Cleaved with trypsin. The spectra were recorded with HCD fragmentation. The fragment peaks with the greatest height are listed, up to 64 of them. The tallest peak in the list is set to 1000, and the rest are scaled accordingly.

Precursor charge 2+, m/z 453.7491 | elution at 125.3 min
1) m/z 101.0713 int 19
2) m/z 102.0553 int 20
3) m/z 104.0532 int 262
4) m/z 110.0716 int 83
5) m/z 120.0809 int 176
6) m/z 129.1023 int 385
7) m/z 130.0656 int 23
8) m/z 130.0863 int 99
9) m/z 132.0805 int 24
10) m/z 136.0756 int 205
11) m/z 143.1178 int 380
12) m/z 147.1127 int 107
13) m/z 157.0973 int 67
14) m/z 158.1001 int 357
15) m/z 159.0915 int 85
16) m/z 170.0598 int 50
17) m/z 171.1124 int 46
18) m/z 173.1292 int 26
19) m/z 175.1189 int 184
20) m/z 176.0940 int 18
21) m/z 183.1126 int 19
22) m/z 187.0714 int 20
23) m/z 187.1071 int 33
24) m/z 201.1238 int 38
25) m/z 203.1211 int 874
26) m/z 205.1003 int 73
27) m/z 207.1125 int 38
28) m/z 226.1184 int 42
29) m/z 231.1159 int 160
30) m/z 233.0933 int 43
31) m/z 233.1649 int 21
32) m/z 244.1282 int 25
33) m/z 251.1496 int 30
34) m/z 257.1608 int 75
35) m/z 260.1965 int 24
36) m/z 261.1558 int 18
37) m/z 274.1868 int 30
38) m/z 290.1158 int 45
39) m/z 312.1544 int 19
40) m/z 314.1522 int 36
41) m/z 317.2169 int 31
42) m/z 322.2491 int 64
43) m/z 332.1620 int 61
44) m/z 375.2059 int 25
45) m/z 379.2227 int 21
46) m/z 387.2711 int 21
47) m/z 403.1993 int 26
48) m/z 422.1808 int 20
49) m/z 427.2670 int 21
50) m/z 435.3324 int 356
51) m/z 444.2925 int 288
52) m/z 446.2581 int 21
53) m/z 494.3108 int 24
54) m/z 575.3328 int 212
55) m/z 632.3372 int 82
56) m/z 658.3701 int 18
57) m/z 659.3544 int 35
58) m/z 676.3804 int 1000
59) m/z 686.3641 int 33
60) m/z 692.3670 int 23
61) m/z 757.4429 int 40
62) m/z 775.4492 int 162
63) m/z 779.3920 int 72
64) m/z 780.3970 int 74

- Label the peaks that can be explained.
  175.1189 → y1 +R
274.1868 → y2 +V
387.2711 → y3 +I
444.2925 → y4 +G
575.3328 → y5 +M
676.3804 → y6 +T
775.4492 → y7 +V
231.1159 → b2 +MV
332.1620 → b3 +T
257.1608 → y2-17
427.2670 → y4-17
658.3701 → y6-18
659.3544 → y6-17
757.4429 → y7-18
379.2227 → y7-18^2+
314.1522 → b3-18
203.1211 → a2
143.1178 → internal-GI-28
171.1124 → internal-GI
173.1292 → internal-VT-28
183.1126 → internal-VT-18
201.1238 → internal-VT
205.1003 → internal-TM-28
233.0933 → internal-TM
290.1158 → internal-TMG
403.1993 → internal-TMGI
104.0532 → imm(M)

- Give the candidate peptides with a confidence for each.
  MVTMGIVR
Confidence: 99%
Other candidates: none

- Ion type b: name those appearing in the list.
  b2 and b3.

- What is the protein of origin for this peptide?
  Golgi-associated RAB2 interactor protein 6 (GARIN6, Q8NEG0), residues 68 to 75.

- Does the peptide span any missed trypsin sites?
  Missed cleavages: none.

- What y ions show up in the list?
  y1, y2, y3, y4, y5, y6 and y7.